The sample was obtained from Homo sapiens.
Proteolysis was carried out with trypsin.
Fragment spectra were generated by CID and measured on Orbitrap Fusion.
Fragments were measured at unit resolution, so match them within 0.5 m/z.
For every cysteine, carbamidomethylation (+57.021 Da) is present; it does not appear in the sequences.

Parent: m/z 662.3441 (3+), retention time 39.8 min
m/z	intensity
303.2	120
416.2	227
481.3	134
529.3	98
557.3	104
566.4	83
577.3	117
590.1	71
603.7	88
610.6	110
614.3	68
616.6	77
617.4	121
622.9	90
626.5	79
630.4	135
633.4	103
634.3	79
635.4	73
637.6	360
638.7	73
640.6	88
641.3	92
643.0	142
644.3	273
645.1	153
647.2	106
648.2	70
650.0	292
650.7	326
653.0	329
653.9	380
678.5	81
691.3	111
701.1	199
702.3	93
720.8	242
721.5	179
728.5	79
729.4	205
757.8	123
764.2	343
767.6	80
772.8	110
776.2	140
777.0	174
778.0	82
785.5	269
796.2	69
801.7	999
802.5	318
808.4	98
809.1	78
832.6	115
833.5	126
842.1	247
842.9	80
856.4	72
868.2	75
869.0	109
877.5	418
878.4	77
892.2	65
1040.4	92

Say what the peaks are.
303.2 [y3], 416.2 [y4], 529.3 [y5], 577.3 [b10(2+)], 630.4 [y6], 643.0 [b11(2+)], 678.5 [b12(2+)], 785.5 [b14(2+)], 832.6 [y8], 842.1 [b15(2+)], 877.5 [b16(2+)]

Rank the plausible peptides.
{"ETHQLLQDSTMATLLAGR": 0.99}

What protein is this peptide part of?
Laminin subunit alpha-1 (LAMA1, P25391), residues 2052 to 2069.

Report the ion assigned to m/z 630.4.
The signal at m/z 630.4 is annotated y6: the last 6 residues (TLLAGR), charge 1+.